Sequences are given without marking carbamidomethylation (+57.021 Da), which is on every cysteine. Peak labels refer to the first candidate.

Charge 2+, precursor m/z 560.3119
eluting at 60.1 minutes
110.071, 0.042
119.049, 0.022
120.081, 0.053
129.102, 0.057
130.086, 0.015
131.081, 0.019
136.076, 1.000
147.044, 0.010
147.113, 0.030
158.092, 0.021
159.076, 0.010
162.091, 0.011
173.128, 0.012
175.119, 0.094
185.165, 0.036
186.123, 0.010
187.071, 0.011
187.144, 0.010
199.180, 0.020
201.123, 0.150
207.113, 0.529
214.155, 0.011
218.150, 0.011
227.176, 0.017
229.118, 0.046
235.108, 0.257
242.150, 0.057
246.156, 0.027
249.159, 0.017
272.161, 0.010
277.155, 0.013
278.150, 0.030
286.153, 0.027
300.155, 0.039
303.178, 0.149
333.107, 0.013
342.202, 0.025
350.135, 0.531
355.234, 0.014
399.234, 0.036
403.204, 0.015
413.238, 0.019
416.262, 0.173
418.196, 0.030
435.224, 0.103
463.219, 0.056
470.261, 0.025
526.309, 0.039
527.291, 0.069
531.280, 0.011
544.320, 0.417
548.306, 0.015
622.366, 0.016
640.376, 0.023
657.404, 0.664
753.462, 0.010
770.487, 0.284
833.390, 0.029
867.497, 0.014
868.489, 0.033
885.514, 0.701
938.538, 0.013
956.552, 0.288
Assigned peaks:
imm. Y	136.076
y1-NH3	158.092
internal AD-CO	159.076
y1	175.119
internal AD	187.071
internal IL-CO	199.180
internal DI-CO	201.123
a2	207.113
internal LQ-CO	214.155
internal IL	227.176
internal DI	229.118
b2	235.108
internal LQ	242.150
y2	246.156
y3-NH3	286.153
internal ADI	300.155
y3	303.178
internal DIL	342.202
b3	350.135
internal ILQ	355.234
y4-NH3	399.234
internal ADIL	413.238
y4	416.262
a4	435.224
b4	463.219
internal DILQ	470.261
y5-NH3	527.291
y5	544.320
y6-NH3	640.376
y6	657.404
y7-NH3	753.462
y7	770.487
y8-H2O	867.497
y8-NH3	868.489
y8	885.514
y9-H2O	938.538
y9	956.552
Proposed sequence: YADILQIGAR (confidence 99%)
PTMs: none
Formula: C50H82N14O15
Theoretical neutral mass: 1118.6084 Da
Precursor mass error: +0.7 ppm
Share of listed intensity explained: 91%
Bond coverage: 9 of 9
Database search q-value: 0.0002
Neutral mass: 1118.609 Da
Order not fixed by the main ion series: none

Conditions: Proteolysis: trypsin. Tandem mass spectra were obtained on Orbitrap Exploris 480 by means of HCD fragmentation.